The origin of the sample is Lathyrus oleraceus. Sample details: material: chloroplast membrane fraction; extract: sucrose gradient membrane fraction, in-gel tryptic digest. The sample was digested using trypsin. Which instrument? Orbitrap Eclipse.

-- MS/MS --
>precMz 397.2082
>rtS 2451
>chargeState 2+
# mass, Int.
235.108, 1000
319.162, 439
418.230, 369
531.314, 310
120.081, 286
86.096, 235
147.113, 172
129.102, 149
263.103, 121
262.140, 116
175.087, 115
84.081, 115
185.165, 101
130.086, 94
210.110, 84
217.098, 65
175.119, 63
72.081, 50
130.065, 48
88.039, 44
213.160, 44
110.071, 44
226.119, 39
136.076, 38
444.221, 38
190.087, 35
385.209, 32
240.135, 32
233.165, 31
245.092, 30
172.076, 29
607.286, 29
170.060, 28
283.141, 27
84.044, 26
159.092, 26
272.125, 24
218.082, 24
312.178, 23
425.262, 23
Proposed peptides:
#1 DFLVGDK (firm)
Modifications: none | Chemical formula: C36H56N8O12 | Theoretical neutral mass: 792.4018 Da | Mass error: +0.1 ppm | Bonds covered: 5 of 6 | Measured neutral mass: 792.402 Da
Peaks accounted for: 147.113 is y1 +K; 262.140 is y2 +D; 319.162 is y3 +G; 418.230 is y4 +V; 531.314 is y5 +L; 263.103 is b2 +DF; 129.102 is y1-18; 130.086 is y1-17; 245.092 is b2-18; 88.039 is a1; 235.108 is a2; 185.165 is LV-28 internal; 213.160 is LV internal; 272.125 is VGD internal; 385.209 is LVGD internal; 72.081 is V immonium; 84.081 is K-17 immonium; 86.096 is L/I immonium; 120.081 is F immonium